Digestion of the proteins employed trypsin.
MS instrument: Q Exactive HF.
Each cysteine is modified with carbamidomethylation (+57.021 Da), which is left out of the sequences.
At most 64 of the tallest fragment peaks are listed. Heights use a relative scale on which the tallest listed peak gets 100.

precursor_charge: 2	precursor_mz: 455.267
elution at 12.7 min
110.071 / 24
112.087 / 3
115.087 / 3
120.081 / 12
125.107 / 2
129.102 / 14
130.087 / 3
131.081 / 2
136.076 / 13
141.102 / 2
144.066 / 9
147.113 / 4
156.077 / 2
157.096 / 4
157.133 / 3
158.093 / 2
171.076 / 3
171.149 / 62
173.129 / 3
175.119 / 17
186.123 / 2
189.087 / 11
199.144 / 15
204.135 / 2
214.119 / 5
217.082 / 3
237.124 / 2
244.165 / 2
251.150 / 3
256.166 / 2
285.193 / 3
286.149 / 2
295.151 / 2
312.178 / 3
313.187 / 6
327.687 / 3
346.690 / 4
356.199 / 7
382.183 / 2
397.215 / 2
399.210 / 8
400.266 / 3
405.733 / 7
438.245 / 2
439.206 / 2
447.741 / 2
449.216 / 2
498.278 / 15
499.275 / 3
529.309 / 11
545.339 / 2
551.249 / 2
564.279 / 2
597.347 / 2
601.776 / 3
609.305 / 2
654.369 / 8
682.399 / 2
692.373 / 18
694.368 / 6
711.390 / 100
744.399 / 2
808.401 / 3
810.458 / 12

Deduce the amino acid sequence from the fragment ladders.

A neutral mass of 908.519 Da follows from the precursor at m/z 455.267 with charge 2+.

Take water plus a proton (19.018) as the start and read the y series from the C-terminus:
y1 175.119: +156.101 = R
y2 312.178: +137.059 = H
y3 399.210: +87.032 = S
y4 498.278: +99.068 = V
y5 597.347: +99.069 = V
y6 654.369: +57.022 = G
y7 711.390: +57.021 = G
y8 810.458: +99.068 = V
Gap between the last y ion and the whole peptide (MH+): 99.07 = V

Starting from a proton (1.007), the b series reads from the N-terminus:
b2 199.144: +198.137 = a gap consistent with V + V
b3 256.166: +57.022 = G
b4 313.187: +57.021 = G

The matched peptide reads VVGGVVSHR and has a calculated mass of 908.519 Da.

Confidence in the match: 99%
Marked peaks: y(1) = 175.119, y(2) = 312.178, y(3) = 399.210, y(4) = 498.278, y(5) = 597.347, y(6) = 654.369, y(6)^2 = 327.687, y(7) = 711.390, y(7)^2 = 356.199, y(8) = 810.458, y(8)^2 = 405.733, b(2) = 199.144, b(3) = 256.166, b(4) = 313.187, y(1)-17 = 158.093, y(2)-17 = 295.151, y(3)-17 = 382.183, y(7)-17 = 694.368, y(8)-17^2 = 397.215, a(2) = 171.149, a(4) = 285.193, internal VG-28 = 129.102, internal VG = 157.096, internal VGG = 214.119, immonium H = 110.071, immonium R-17 = 112.087